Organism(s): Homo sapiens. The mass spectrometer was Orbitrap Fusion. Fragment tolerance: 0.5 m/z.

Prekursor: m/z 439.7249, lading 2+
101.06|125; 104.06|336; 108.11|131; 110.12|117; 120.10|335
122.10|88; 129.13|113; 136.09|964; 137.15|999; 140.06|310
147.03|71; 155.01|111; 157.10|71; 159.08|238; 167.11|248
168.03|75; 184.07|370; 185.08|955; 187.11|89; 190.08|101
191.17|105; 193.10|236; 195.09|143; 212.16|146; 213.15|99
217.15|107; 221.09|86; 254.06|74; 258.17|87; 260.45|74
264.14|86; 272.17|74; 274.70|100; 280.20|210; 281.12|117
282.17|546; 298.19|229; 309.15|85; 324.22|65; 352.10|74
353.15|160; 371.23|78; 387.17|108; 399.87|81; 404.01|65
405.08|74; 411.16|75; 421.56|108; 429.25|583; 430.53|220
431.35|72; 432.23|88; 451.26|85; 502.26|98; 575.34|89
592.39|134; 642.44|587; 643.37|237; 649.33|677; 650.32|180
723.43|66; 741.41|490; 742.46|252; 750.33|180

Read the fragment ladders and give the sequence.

The precursor ion at m/z 439.7249 carries charge 2+, so its neutral mass is 877.435 Da.

Starting from water plus a proton (19.018), the y series reads from the C-terminus:
y 185.08: +166.06 = a stretch of undetermined residues
y 298.19: +113.11 = L/I
y 429.25: +131.06 = M
y 592.39: +163.14 = Y
y 649.33: +56.94 = G
y 750.33: +101.00 = T
From the last y ion to the whole peptide (MH+): 128.11 = K/Q

Partial sequence: (K/Q)TGYML[gap 166.06]. Read L as L or I.

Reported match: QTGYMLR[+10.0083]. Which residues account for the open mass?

Gap 166.06 -> R[+10.0083] (166.109)
Peptide mass: 877.436 Da (calculated).

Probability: 99%
Fragment annotation:
mz,ion
185.08,y(1)
298.19,y(2)
429.25,y(3)
592.39,y(4)
649.33,y(5)
750.33,y(6)
167.11,y(1)-H2O
280.20,y(2)-H2O
411.16,y(3)-H2O
212.16,b(2)-H2O
432.23,b(4)-H2O
101.06,a(1)
104.06,imm M
136.09,imm Y
650.32,y(5) 13C